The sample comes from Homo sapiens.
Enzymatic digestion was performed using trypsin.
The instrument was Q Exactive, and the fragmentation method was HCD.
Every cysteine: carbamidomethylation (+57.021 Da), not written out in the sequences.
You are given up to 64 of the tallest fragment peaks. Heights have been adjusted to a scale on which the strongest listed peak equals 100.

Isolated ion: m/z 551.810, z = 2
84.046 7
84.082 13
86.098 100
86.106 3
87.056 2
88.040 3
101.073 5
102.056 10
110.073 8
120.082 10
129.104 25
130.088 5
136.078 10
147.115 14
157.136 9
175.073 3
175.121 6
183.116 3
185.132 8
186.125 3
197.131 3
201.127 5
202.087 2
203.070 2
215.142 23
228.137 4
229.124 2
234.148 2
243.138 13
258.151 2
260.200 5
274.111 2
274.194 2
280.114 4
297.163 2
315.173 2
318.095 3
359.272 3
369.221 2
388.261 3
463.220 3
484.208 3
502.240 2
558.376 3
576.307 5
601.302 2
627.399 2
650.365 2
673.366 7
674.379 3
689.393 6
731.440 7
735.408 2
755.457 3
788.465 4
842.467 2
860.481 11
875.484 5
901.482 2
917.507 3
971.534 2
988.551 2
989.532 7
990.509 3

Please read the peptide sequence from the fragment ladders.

The precursor at m/z 551.810, charge 2+, has a neutral mass of 1101.605 Da.

Stepping through the y ions from the C-terminus, beginning from water plus a proton (19.018):
y1 147.115: +128.097 = K
y2 260.200: +113.085 = L/I
y3 359.272: +99.072 = V
y? 731.440: +372.168 = maybe W + W
y? 860.481: +129.041 = E
y? 989.532: +129.051 = E
Between the last y ion and the whole peptide (MH+): 113.08 = L/I

Result: LEE[gap 372.168]VLK, incomplete where a mass is shown. L is written for L/I.

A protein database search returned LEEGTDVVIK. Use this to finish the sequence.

- GTDV: calculated 372.164, observed 372.168
The peptide's calculated mass is 1101.592 Da.

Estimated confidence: 99%
Marked peaks:
mz,ion
84.046,immonium E-18
84.082,immonium K-17
86.098,immonium L/I
88.040,immonium D
102.056,immonium E
129.104,y1-18
130.088,y1-17
147.115,y1
215.142,a2
243.138,b2
260.200,y2
359.272,y3
731.440,y7
842.467,y8-18
860.481,y8
989.532,y9